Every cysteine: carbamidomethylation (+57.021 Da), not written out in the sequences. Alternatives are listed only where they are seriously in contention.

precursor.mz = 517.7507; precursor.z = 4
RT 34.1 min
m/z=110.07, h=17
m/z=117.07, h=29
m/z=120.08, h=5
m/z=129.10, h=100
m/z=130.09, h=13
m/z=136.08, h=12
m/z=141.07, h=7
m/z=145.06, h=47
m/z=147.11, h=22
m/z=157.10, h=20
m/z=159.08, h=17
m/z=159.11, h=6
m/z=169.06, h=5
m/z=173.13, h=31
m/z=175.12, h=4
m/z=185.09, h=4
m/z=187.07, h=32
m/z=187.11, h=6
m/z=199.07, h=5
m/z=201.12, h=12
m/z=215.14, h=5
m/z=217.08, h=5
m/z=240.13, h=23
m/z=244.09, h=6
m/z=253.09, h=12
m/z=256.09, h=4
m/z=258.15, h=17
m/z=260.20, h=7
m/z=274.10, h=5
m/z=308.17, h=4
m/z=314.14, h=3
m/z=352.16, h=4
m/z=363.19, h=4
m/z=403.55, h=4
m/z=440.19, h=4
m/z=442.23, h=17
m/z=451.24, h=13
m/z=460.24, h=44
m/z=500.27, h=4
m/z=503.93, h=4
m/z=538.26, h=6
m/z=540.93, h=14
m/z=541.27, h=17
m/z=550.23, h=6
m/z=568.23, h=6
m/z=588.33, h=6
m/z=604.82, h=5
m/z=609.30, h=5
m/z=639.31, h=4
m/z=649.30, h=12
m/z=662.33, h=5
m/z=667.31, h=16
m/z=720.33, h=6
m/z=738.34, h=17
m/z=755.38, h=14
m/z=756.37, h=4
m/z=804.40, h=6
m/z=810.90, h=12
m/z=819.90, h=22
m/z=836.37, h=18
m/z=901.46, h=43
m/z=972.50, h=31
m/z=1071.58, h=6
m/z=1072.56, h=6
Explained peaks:
ion	m/z
y1 +K	147.11
y3 +SE	363.19
y4 +P	460.24
y5 +K	588.33
y7 +SE	804.40
y8 +P	901.46
y8++	451.24
y9 +A	972.50
y10 +V	1071.58
y11++ +H	604.82
y11+++	403.55
y12++ +D	662.33
y14++ +SV	755.38
y14+++	503.93
y15++ +E	819.90
b2 +SG	145.06
b3 +E	274.10
y1-H2O	129.10
y1-NH3	130.09
y2-H2O	258.15
y4-H2O	442.23
y15-H2O++	810.90
b3-H2O	256.09
b14-H2O++	667.31
a2	117.07
int. GV	157.10
int. GE-CO	159.08
int. SV-CO	159.11
int. GE-H2O	169.06
int. PS	185.09
int. GE	187.07
int. SV	187.11
int. ES-H2O	199.07
int. ES	217.08
int. GEG	244.09
int. DH	253.09
int. HVA	308.17
int. VDH	352.16
imm(H)	110.07
Rank 1: SGEGVESVDHVAPSEKPSEK
Confidence: 0.99
Other possibilities: none in contention
Formula: C86H138N24O35
Theoretical neutral mass: 2066.9756 Da
Explained intensity: 73%
Bond coverage: 14 of 19

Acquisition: Species sampled: Solanum lycopersicum. Conditions of this sample: strain: Micro-Tom; material: stamens from 10 mm floral buds. Proteolysis: trypsin. Source instrument: Q Exactive.